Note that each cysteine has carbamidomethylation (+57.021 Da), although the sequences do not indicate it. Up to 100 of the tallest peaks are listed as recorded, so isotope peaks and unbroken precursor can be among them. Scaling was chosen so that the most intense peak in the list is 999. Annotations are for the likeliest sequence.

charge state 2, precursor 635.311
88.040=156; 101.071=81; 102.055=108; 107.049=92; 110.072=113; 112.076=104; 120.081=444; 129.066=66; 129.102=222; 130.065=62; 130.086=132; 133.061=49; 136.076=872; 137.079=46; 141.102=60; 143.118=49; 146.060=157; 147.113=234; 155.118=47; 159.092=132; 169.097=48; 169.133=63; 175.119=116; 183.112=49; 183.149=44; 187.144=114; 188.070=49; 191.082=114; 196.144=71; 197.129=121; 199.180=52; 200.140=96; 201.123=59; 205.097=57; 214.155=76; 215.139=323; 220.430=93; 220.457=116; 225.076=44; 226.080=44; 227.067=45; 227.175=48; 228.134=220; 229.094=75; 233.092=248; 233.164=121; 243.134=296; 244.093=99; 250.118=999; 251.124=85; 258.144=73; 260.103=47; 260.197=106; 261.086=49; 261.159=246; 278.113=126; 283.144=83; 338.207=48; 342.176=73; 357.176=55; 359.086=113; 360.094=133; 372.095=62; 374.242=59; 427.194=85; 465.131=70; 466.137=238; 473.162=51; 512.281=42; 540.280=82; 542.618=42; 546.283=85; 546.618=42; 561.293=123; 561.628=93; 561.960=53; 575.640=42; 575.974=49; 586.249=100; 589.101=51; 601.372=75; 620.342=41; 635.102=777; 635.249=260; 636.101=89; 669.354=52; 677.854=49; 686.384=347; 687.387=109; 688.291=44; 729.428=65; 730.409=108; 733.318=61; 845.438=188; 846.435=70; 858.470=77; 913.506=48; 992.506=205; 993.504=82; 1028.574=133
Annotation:
88.040	D immonium
102.055	E immonium
120.081	F immonium
129.102	y1-H2O
130.086	y1-NH3
136.076	Y immonium
137.079	Y immonium M+1
147.113	y1
250.118	a2
251.124	a2 M+1
260.103	b2-H2O
260.197	y2
261.086	b2-NH3
278.113	b2
342.176	NNL internal
473.162	DENN internal
601.372	y5
730.409	y6
845.438	y7
846.435	y7 M+1
992.506	y8
993.504	y8 M+1
ID: NYFDENNLIK
Estimated confidence: 0.99
Runners-up: none close
Molecular formula: C57H84N14O19
Cleavages seen: 6 of 9
Neutral mass: 1268.607 Da

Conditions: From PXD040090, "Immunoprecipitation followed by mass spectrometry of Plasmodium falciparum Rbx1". Species: Plasmodium falciparum 3D7. Sample details: genotype: episomal PfRbx1-myc expression; treatment: Myc-Trap immunoprecipitation; extract: anti-Myc immunoprecipitate eluate. The digest was prepared with trypsin. Instrument: Q Exactive HF (fragmentation by HCD).